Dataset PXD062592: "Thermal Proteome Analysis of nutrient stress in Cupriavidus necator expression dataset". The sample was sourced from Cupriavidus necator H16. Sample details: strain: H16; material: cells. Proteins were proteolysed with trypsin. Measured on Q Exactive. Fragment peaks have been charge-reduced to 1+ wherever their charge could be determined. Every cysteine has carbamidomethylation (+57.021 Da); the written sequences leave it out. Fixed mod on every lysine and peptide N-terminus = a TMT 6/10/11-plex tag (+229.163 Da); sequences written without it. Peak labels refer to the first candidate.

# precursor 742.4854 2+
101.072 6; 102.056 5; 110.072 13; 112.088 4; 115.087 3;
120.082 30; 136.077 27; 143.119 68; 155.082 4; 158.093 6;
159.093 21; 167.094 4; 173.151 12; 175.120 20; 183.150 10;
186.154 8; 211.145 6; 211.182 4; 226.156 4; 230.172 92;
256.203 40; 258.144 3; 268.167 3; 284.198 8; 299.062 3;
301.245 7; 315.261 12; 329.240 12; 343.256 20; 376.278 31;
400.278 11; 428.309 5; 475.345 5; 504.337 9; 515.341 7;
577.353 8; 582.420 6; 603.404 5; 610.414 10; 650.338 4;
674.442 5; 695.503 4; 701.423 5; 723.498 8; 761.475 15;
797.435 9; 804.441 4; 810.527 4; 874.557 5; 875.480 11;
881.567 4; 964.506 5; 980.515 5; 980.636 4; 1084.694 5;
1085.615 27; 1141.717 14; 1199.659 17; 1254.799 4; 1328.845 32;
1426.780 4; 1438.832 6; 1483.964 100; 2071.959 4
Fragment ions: 376.278 -> y1+, 504.337 -> y2+, 603.404 -> y3+, 674.442 -> y4+, 761.475 -> y5+, 874.557 -> y6+, 1084.694 -> y8+, 1141.717 -> y9+, 343.256 -> b1+, 400.278 -> b2+, 610.414 -> b4+, 723.498 -> b5+, 810.527 -> b6+, 881.567 -> b7+, 980.636 -> b8+, 315.261 -> a1+, 582.420 -> a4+, 695.503 -> a5+, 1483.964 -> p+, 101.072 -> immonium Q, 230.172 -> cleaved tag
Top hit: LGPLISAVQK - very strong, 99%
Theoretical neutral mass: 1482.9539 Da
Error: +1.6 ppm
Bond coverage: 8 of 9
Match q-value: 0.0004
From protein: Aldehyde dehydrogenase family protein (H16_A1919, Q0KAF1)
Residues: 318-327
Neutral mass: 1482.956 Da
Residues the ladder does not order: P3-L4